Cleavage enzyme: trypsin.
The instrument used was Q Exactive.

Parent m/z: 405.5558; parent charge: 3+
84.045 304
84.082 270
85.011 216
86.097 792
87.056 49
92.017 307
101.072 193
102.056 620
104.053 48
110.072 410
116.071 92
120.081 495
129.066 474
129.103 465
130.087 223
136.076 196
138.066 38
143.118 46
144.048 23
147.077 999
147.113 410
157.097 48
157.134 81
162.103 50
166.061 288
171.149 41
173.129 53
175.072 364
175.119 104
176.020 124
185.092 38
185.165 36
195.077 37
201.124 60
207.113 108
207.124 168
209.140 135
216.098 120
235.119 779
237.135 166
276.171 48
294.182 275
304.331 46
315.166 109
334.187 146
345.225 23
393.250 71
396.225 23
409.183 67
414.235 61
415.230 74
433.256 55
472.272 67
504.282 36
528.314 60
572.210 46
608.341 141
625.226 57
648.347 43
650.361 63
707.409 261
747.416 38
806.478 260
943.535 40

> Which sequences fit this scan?
SSPHVVSQVFK
Probability correct: 99%

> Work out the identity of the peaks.
immonium Q-NH3 = 84.05, immonium K-NH3 = 84.08, immonium Q = 101.07, immonium H = 110.07, immonium F = 120.08, y1-H2O = 129.10, y1-NH3 = 130.09, a2 = 147.08, y1 = 147.11, b2 = 175.07, y2-H2O = 276.17, y2 = 294.18, int. VSQ = 315.17, int. PHV = 334.19, y3 = 393.25, b4 = 409.18, int. VVSQ = 414.24, int. PHVV = 433.26, y8++ = 472.27, y4-NH3 = 504.28, y5 = 608.34, int. PHVVSQ = 648.35, y6 = 707.41, y7 = 806.48, y8 = 943.54

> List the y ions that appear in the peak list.
y1, y2, y3, y5, y6, y7 and y8.

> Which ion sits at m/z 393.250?
Peak at m/z 393.250, assigned y3: the last 3 residues (VFK), charge 1+.

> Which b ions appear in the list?
b2 and b4.